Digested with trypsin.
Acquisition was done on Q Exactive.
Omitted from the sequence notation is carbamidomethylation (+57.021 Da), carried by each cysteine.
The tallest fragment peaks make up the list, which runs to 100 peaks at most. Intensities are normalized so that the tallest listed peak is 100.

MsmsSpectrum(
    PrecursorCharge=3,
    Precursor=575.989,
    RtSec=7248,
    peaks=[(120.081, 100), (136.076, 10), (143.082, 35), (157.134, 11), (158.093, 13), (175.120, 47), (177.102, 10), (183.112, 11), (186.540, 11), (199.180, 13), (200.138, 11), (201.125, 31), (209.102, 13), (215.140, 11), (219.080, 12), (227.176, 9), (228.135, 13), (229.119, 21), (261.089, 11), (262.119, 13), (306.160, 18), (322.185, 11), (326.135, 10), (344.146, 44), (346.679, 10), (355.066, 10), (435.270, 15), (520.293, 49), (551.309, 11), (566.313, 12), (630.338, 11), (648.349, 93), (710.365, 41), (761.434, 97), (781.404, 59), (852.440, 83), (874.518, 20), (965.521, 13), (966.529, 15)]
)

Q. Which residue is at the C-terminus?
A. Arginine, R.

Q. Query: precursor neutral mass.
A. 1724.945 Da, obtained as 3 × (m/z − 1.00728).

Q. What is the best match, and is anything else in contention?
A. HALIMSGAAILQTLMR 99%

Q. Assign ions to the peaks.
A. y6 at 761.434 | y5 at 648.349 | b9 at 852.440 | b8 at 781.404 | y4 at 520.293 | y1 at 175.120 | b7 at 710.365 | int(AA) at 143.082 | y7 at 874.518 | y2 at 306.160 | b10 iso1 at 966.529 | b4 at 435.270 | b2 at 209.102 | b10 at 965.521 | int(LI-CO) at 199.180 | y1-NH3 at 158.093 | int(MS) at 219.080 | b5 at 566.313 | int(TL) at 215.140 | y5-H2O at 630.338 | b3 at 322.185 | b7-H2O 2+ at 346.679 | int(LI) at 227.176

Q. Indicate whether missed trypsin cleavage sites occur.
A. The peptide contains none.

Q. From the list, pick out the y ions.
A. y1, y2, y4, y5, y6 and y7.

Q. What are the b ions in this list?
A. b2, b3, b4, b5, b7, b8, b9 and b10.